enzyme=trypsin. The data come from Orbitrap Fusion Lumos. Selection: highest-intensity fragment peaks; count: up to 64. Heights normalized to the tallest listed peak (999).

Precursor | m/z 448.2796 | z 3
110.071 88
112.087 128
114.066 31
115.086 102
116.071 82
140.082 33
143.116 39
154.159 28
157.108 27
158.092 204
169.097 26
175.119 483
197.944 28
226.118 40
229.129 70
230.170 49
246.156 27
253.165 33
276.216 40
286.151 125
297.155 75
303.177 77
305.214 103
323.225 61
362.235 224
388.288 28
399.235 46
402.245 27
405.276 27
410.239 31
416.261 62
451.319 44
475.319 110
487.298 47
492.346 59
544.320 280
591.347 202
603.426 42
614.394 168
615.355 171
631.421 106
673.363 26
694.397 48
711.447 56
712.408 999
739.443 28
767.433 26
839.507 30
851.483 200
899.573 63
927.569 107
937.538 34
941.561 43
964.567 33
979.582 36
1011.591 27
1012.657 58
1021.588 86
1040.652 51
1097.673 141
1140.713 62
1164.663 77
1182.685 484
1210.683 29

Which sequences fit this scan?
  [TMTpro]-GIRPAGALGAR: 99%

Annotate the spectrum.
112.09  R-NH3 immonium
157.11  y1-H2O
158.09  y1-NH3
169.10  internal-PA
175.12  y1
226.12  internal-PAG
229.13  y2-NH3
246.16  y2
286.15  y3-NH3
297.16  internal-PAGA
303.18  y3
305.21  tag ion
362.24  b1
399.24  y4-NH3
410.24  internal-PAGAL
416.26  y4
475.32  b2
487.30  y5
544.32  y6
603.43  a3
614.39  b3-NH3
615.36  y7
631.42  b3
711.45  b4-NH3
712.41  y8
839.51  b6-NH3
851.48  y9-NH3
899.57  a7
927.57  b7
964.57  y10-NH3
1012.66  a8
1040.65  b8
1097.67  b9

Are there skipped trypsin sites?
It has none.

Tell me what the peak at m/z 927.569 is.
The peak at m/z 927.569 is assigned to b7, which represents the first 7 residues (GIRPAGA), charge 1+.

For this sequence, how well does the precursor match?
Theoretical m/z = 448.2795, thus error = +0.3 ppm.

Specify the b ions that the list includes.
b1, b2, b3, b7, b8 and b9.